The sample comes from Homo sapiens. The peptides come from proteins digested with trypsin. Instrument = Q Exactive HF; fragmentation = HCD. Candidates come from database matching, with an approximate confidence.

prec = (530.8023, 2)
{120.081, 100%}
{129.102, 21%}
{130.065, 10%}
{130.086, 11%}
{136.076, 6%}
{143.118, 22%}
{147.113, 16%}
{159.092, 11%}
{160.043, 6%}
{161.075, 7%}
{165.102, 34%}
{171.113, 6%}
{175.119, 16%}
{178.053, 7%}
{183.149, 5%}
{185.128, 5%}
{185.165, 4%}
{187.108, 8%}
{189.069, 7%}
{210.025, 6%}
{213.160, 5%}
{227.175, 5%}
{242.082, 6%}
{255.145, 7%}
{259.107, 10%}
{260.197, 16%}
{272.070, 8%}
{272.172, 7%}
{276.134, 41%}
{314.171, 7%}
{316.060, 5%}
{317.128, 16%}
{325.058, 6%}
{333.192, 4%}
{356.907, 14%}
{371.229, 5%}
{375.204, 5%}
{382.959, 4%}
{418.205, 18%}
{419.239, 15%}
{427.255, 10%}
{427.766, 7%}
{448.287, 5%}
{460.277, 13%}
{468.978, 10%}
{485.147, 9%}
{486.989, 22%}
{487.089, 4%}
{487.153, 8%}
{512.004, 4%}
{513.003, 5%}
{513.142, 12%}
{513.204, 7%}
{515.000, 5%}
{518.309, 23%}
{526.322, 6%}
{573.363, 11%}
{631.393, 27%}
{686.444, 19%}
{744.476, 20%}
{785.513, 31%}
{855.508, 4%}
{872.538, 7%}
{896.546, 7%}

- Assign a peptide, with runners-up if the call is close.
  * GMQLLVFPR | 99%

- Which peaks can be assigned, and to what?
  - imm F, 120.081
- a2+, 161.075
- y1+, 175.119
- b2+, 189.069
- y2-NH3+, 255.145
- y2+, 272.172
- b3+, 317.128
- y3+, 419.239
- y4+, 518.309
- y5+, 631.393
- y6+, 744.476
- y7-NH3+, 855.508
- y7+, 872.538

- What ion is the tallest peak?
  The ion imm F gives the peak at m/z 120.081; it corresponds to the immonium ion of phenylalanine.

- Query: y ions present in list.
  y1, y2, y3, y4, y5, y6 and y7.

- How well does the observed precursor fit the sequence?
  The calculated m/z is 530.8022, so the error is +0.1 ppm.